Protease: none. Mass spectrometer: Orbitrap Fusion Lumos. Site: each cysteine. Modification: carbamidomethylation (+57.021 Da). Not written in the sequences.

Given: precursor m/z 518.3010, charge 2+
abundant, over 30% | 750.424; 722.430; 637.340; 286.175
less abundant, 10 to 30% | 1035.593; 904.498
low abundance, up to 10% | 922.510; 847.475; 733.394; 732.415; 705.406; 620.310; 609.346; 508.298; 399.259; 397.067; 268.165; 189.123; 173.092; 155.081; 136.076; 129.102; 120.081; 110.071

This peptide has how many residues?
A total of 9 residues.

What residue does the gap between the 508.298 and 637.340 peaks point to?
Gap of 129.042 observed, consistent with residue mass 129.043 for glutamate (E).

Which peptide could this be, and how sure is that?
RLTHELPGI - very high

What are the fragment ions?
b6 750.424 | b5 637.340 | y3 286.175 | a6 722.430 | precursor 1035.593 | b8 904.498 | b4 508.298 | a5 609.346 | int. PG 155.081 | b7 847.475 | y4 399.259 | b6-H2O 732.415 | y2 189.123 | b5-NH3 620.310 | b6-NH3 733.394 | y3-H2O 268.165 | Imm-H 110.071